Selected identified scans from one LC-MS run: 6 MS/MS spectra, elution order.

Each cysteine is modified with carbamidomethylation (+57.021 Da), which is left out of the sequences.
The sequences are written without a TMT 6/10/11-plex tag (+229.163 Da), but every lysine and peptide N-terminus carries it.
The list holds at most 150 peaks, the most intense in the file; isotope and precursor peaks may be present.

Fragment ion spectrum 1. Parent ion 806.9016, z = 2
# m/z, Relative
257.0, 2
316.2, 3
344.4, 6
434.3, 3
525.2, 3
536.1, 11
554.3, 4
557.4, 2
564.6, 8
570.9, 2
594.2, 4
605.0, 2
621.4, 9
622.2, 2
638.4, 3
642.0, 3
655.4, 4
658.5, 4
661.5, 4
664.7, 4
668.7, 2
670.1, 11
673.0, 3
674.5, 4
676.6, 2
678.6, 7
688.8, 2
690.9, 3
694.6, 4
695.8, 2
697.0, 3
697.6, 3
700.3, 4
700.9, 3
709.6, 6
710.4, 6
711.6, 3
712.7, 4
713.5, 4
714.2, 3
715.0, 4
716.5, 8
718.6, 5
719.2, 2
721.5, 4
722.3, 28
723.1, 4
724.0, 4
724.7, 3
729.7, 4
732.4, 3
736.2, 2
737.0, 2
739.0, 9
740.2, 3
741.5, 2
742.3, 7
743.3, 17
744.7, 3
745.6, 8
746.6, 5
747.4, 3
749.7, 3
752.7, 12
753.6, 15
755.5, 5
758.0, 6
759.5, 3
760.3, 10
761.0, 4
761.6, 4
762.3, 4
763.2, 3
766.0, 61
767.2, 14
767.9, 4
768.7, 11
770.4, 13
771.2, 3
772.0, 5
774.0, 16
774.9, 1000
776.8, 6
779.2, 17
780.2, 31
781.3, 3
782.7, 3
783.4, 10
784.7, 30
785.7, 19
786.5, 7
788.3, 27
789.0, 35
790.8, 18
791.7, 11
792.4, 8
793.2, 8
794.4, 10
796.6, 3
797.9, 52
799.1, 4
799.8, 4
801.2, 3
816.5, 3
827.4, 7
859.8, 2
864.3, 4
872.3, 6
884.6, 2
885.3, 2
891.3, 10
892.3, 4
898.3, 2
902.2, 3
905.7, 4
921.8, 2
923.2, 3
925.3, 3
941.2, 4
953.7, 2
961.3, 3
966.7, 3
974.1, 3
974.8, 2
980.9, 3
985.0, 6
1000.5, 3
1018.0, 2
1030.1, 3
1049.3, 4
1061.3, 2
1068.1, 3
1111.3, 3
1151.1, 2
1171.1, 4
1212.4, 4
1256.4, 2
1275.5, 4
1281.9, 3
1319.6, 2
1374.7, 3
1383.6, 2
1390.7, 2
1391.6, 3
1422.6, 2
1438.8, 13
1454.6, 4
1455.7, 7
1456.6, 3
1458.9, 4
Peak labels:
* 722.3 = b5
* 797.9 = prec-H2O^2
* 723.1 = b5 M+1
Call: NGYGTPM(+15.99)TSNAVR
Estimated confidence: fairly confident, 90%
Competing matches: nothing close
Modifications: oxidation on M7 | Mass error: +0.5 ppm | Species: Homo sapiens | Precursor neutral mass: 1611.789 Da

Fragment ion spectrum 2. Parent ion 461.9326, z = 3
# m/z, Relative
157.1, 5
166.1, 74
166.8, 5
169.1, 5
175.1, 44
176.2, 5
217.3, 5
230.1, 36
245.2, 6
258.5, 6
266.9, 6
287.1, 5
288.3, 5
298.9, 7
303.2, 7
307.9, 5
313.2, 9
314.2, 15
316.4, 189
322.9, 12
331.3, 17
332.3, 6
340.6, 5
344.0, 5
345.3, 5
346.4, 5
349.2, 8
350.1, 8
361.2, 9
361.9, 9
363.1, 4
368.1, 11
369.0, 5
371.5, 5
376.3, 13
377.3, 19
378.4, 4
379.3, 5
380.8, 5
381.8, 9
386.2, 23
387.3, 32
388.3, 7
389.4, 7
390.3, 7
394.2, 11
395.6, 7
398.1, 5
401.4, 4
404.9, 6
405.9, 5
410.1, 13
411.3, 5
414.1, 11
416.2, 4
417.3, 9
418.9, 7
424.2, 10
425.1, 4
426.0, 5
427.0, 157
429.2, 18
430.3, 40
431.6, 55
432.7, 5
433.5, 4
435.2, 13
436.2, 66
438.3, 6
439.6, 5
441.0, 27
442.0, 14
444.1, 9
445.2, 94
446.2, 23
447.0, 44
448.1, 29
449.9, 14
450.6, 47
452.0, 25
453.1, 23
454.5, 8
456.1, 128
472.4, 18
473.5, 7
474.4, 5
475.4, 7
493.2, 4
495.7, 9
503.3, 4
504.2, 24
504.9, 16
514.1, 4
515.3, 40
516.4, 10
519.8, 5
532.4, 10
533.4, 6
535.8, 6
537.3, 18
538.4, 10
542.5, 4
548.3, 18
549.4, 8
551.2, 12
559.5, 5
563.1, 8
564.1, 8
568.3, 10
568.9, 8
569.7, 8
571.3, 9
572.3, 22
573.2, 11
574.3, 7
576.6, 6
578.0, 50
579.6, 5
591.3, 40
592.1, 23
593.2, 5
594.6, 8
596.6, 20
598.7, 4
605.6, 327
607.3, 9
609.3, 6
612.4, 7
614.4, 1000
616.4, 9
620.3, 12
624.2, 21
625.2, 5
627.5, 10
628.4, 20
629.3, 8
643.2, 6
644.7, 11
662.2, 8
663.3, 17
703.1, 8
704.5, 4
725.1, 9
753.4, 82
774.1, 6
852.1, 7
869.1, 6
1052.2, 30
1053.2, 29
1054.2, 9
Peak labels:
* 175.1 = y1
* 316.4 = y3^2
* 504.2 = y6^2
* 624.2 = b3
* 753.4 = b4
* 427.0 = b5^2
* 605.6 = b6^2
* 515.3 = y2-NH3
* 614.4 = y3-NH3
* 456.1 = prec-H2O^3
* 516.4 = y2-NH3 M+1
* 625.2 = b3 M+1
Call: FCSEVKR
Estimated confidence: fairly confident, 90%
Competing matches: nothing close
Modifications: only the fixed ones | Mass error: +1.0 ppm | Species: Homo sapiens | Precursor neutral mass: 1382.776 Da

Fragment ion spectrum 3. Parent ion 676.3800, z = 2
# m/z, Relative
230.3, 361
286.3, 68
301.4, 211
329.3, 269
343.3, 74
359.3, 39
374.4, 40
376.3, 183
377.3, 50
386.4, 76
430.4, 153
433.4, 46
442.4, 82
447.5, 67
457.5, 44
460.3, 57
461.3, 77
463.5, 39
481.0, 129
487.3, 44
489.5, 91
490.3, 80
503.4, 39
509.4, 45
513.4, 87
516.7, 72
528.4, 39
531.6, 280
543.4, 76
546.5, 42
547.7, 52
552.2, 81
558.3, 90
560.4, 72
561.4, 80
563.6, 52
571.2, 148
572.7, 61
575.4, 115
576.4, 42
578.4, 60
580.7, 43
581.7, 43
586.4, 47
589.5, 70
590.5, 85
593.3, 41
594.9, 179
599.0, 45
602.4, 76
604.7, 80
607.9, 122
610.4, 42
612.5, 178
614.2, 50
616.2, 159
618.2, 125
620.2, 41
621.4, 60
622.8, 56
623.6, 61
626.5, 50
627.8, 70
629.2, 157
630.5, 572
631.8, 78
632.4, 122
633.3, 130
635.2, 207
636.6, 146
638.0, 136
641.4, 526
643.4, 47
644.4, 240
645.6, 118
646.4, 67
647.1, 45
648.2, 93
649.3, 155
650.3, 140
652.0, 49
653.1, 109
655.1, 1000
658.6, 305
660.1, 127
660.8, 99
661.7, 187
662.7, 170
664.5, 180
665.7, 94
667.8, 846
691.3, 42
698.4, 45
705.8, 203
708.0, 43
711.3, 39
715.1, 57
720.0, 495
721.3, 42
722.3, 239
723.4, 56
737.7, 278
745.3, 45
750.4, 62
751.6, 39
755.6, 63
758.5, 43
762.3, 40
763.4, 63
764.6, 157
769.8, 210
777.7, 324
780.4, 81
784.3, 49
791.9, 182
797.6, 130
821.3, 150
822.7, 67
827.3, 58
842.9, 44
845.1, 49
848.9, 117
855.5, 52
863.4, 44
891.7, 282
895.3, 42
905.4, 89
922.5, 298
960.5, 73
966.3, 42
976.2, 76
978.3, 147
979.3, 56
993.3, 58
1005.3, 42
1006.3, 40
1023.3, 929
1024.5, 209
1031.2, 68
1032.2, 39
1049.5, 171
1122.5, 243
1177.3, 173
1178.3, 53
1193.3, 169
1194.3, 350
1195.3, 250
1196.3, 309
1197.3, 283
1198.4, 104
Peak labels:
* 374.4 = y3
* 461.3 = y4
* 575.4 = y5
* 722.3 = y6
* 821.3 = y7
* 922.5 = y8
* 1023.3 = y9
* 329.3 = b1
* 430.4 = b2
* 630.5 = b4
* 777.7 = b5
* 891.7 = b6
* 1049.5 = b8
* 286.3 = y2-NH3
* 558.3 = y5-NH3
* 513.4 = b3-H2O
* 612.5 = b4-H2O
* 301.4 = a1
* 602.4 = a4
* 667.8 = prec-H2O^2
* 576.4 = y5 M+1
* 723.4 = y6 M+1
Call: VTTVFNSAQR
Estimated confidence: confident, 99%
Competing matches: nothing close
Modifications: only the fixed ones | Mass error: -0.3 ppm | Species: Homo sapiens | Precursor neutral mass: 1350.745 Da

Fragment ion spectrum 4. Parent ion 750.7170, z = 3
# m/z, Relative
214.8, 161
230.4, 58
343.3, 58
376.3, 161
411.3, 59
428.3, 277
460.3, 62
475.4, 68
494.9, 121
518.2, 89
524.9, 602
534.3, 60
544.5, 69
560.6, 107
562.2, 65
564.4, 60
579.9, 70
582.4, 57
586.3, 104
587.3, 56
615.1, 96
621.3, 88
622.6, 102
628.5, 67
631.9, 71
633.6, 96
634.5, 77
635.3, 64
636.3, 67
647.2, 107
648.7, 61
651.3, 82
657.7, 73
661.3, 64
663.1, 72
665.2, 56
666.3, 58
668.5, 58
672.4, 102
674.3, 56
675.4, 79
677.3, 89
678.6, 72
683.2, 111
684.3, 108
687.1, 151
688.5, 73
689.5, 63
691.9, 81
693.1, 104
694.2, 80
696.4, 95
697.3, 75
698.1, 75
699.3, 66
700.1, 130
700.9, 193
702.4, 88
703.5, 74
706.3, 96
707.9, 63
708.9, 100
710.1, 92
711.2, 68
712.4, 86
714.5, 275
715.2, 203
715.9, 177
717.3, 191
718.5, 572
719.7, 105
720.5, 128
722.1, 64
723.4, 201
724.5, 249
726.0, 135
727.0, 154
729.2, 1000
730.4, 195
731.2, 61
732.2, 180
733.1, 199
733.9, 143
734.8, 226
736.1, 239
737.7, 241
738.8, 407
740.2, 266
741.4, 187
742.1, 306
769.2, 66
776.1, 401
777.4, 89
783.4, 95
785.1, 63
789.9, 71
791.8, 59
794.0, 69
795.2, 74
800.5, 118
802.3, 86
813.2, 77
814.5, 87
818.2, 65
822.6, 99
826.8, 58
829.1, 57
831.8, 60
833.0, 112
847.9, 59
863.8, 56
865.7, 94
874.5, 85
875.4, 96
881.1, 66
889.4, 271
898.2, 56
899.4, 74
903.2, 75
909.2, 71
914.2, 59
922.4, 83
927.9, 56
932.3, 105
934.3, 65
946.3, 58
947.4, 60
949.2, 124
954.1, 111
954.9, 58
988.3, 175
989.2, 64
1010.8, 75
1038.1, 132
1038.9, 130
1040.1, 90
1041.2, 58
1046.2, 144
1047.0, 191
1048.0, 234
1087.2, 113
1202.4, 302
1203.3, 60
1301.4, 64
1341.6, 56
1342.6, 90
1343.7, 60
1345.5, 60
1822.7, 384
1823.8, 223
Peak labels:
* 428.3 = y3
* 706.3 = y5
* 949.2 = y8
* 524.9 = y9^2
* 582.4 = y10^2
* 631.9 = y11^2
* 737.7 = y13^2
* 795.2 = y14^2
* 875.4 = y15^2
* 343.3 = b1
* 661.3 = b4
* 776.1 = b5
* 889.4 = b6
* 988.3 = b7
* 1202.4 = b9
* 1301.4 = b10
* 651.3 = b10^2
* 1822.7 = b15
* 818.2 = y6-NH3
* 932.3 = y8-NH3
* 672.4 = y12-H2O^2
* 729.2 = y13-NH3^2 or y13-H2O^2
* 989.2 = b7 M+1
* 1203.3 = b9 M+1
* 1823.8 = b15 M+1
Call: LASCDIVVDVGGEYDPRR
Estimated confidence: confident, 99%
Competing matches: nothing close
Modifications: only the fixed ones | Mass error: -1.0 ppm | Species: Homo sapiens | Precursor neutral mass: 2249.129 Da

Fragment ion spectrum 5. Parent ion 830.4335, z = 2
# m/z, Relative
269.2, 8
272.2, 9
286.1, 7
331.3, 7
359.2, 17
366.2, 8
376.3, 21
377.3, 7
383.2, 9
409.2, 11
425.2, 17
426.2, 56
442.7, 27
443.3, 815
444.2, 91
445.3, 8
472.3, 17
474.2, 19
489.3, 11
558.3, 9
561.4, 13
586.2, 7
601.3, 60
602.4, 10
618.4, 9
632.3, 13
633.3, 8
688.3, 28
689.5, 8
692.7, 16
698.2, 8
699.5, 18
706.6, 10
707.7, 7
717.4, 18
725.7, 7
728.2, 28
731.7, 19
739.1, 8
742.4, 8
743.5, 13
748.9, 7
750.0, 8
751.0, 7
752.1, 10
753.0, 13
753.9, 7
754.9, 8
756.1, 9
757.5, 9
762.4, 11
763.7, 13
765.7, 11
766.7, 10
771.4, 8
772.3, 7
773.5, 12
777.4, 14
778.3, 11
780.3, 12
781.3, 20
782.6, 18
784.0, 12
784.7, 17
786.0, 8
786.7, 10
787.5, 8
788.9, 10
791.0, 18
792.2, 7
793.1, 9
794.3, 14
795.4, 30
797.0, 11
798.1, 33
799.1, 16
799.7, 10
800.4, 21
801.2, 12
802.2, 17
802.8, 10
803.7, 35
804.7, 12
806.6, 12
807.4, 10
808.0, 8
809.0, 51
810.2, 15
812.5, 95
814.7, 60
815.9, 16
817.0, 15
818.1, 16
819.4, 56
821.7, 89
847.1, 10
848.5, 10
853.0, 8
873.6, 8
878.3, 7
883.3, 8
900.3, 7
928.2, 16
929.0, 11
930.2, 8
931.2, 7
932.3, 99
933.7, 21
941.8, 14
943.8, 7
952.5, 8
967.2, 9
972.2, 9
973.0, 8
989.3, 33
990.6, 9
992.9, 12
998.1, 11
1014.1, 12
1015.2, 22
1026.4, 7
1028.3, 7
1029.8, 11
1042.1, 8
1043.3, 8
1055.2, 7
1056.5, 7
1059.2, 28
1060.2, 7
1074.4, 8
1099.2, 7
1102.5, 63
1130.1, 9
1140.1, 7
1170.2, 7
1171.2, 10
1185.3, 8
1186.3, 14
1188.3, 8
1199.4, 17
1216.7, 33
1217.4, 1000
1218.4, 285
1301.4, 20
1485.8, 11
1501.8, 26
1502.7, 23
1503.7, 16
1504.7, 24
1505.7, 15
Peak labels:
* 443.3 = y4
* 728.2 = y7
* 601.3 = b3
* 688.3 = b4
* 819.4 = b5
* 932.3 = b6
* 989.3 = b7
* 1102.5 = b8
* 1217.4 = b9
* 426.2 = y4-NH3
* 602.4 = b3 M+1
* 689.5 = b4 M+1
* 1218.4 = b9 M+1
Call: ELESMIGIDPGNR
Estimated confidence: confident, 99%
Competing matches: nothing close
Modifications: only the fixed ones | Mass error: +1.4 ppm | Species: Homo sapiens | Precursor neutral mass: 1658.852 Da

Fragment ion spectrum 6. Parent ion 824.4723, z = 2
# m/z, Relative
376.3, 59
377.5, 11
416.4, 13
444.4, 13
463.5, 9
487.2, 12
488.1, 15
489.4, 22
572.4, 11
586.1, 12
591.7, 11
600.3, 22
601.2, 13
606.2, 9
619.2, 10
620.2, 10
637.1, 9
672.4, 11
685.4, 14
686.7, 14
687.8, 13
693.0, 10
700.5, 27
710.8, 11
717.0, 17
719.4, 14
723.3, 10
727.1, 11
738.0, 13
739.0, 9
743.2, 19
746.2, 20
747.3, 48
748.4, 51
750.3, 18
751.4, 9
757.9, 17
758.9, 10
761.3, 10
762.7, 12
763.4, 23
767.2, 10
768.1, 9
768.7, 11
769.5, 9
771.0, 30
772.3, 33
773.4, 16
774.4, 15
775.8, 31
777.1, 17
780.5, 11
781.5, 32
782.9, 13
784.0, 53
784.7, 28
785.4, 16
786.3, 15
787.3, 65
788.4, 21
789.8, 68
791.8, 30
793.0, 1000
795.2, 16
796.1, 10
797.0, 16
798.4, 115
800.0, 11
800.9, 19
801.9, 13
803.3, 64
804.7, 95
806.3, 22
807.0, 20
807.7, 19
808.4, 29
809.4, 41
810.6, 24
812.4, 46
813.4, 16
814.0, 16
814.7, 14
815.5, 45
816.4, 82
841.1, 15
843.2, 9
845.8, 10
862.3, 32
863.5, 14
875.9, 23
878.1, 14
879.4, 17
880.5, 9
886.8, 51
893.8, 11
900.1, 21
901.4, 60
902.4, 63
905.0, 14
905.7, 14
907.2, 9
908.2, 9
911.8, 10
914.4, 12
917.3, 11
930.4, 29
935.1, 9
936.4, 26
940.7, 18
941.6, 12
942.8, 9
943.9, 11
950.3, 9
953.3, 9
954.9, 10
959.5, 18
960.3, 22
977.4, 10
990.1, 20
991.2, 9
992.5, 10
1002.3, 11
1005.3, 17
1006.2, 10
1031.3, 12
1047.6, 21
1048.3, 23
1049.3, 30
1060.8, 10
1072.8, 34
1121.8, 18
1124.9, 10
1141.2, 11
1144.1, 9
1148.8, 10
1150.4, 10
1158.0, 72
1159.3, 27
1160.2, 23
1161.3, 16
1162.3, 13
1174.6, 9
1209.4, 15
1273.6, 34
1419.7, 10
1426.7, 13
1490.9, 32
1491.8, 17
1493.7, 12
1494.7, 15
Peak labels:
* 376.3 = y1
* 489.4 = y2
* 804.7 = y5
* 787.3 = y5-NH3
* 815.5 = prec-H2O^2
* 377.5 = y1 M+1
* 788.4 = y5-NH3 M+1
Call: DAALFPGEELK
Estimated confidence: fairly confident, 90%
Competing matches: nothing close
Modifications: only the fixed ones | Mass error: +0.9 ppm | Species: Homo sapiens | Precursor neutral mass: 1646.930 Da

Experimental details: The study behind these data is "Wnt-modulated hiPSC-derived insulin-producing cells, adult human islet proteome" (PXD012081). Taxonomy: Homo sapiens. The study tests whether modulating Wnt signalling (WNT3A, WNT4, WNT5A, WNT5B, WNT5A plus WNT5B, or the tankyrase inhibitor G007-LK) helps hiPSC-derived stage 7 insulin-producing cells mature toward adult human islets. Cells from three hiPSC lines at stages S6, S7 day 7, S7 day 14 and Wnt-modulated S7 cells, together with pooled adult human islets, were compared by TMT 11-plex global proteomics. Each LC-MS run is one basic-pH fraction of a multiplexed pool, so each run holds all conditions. Experimental condition: run type: fraction series; material: hiPSC-derived pancreatic endocrine cells and adult pancreatic islets (mixed in TMT pool); extract: basic pH reversed-phase peptide fraction. Digested with trypsin. Acquisition: CID on Orbitrap Fusion. Expect fragment mass errors of up to 0.5 m/z.